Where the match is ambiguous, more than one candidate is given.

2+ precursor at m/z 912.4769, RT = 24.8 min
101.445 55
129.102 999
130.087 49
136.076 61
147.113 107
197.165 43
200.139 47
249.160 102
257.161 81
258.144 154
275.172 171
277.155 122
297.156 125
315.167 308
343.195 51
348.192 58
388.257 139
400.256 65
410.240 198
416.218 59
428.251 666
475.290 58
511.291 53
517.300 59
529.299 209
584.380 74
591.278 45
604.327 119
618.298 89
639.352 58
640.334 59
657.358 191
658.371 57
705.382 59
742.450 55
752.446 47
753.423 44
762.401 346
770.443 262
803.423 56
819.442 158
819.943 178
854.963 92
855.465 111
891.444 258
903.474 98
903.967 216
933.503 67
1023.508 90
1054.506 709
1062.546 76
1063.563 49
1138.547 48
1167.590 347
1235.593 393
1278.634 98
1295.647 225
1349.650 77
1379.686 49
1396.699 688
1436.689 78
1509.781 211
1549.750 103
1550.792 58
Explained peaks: y1 +K 147.113; y2 +Q 275.172; y3 +I 388.257; y4 +E 517.300; y5 +S 604.327; y6 +T 705.382; y7 +G 762.401; y8 +E 891.444; y9 +Y 1054.506; y10 +I 1167.590; y11 +Q 1295.647; y12 +T 1396.699; y13 +I 1509.781; y14 2+ +K 819.442; y15 2+ +A 854.963; b3 +DAK 315.167; b4 +I 428.251; b5 +T 529.299; b6 +Q 657.358; b7 +I 770.443; b8 +Y 933.503; b9 +E 1062.546; b13 1436.689; y1-H2O 129.102; y1-NH3 130.087; y2-H2O 257.161; y2-NH3 258.144; y11-NH3 1278.634; b3-H2O 297.156; b4-H2O 410.240; b5-H2O 511.291; b6-H2O 639.352; b6-NH3 640.334; a4 400.256; a7 742.450; prec-H2O 2+ 903.474; prec-NH3 2+ 903.967; int AK 200.139; int IY-CO 249.160; int IY 277.155; immonium Y 136.076; y14 2+ 13C 819.943; y15 2+ 13C 855.465
Best match: DAKITQIYEGTSEIQK
Conf.: 0.99
Mods: none
Elemental formula: C79H130N20O29
Calculated mass: 1822.9313 Da
Precursor mass error: +4.4 ppm
Explained intensity: 84%
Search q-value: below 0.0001
Taxon: Cellulophaga lytica
Precursor neutral mass: 1822.939 Da

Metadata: Species listed for the study: Cellulophaga lytica and Pseudosulfitobacter pseudonitzschiae. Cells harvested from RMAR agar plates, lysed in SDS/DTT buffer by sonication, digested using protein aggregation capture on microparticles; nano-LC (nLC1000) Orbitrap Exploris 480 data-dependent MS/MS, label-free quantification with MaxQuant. Recorded for this sample: material: cells from agar colonies; medium: RMAR agar (1.2% agar). Proteins were proteolysed with trypsin. The peptide ions were fragmented by HCD; the mass spectrometer was Orbitrap Exploris 480.